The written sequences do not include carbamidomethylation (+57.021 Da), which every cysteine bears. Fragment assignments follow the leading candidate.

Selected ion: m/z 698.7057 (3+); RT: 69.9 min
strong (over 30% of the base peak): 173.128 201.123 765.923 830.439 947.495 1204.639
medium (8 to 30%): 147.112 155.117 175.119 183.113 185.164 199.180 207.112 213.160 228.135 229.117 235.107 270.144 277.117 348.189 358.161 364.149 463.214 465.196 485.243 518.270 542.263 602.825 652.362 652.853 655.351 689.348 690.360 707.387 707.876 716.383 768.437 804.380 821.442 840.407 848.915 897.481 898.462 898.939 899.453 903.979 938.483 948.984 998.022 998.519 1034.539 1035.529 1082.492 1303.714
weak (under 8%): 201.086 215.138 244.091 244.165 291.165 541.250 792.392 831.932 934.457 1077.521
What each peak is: y1 = 147.112, a2 = 173.128, b2-H2O = 183.113, b2 = 201.123, int(SF-CO) = 207.112, int(VQ) = 228.135, int(EV) = 229.117, int(SF) = 235.107, b3-H2O = 270.144, int(FE) = 277.117, y3 = 291.165, y4 = 348.189, int(SFE) = 364.149, int(TSFE) = 465.196, y5 = 485.243, y6 = 542.263, y12²⁺ = 602.825, y13²⁺ = 652.362, y7 = 655.351, y14-H2O²⁺ = 707.387, y14-NH3²⁺ = 707.876, y14²⁺ = 716.383, y15²⁺ = 765.923, y8 = 768.437, y16-H2O²⁺ = 821.442, y16²⁺ = 830.439, y9 = 897.481, y17²⁺ = 903.979, y18-H2O²⁺ = 938.483, b9 = 947.495, y19²⁺ = 998.022, y19²⁺ M+1 = 998.519, y10 = 1034.539, y12 = 1204.639, y13 = 1303.714
Possible sequences:
1. VTSFEVQVGLHELLGHGSGK (confidence 99%)
Chemical formula: C93H148N26O29
Intensity explained: 73%
Bond coverage: 18 of 19
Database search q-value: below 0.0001
Protein's organism: Nasonia vitripennis
Observed mass: 2093.095 Da

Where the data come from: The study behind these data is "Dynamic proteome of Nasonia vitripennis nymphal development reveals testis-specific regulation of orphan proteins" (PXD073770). organism=Nasonia vitripennis. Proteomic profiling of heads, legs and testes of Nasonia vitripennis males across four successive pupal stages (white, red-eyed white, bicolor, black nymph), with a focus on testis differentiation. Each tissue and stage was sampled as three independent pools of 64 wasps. Digestion of the proteins employed trypsin. Data were collected on Q Exactive HF.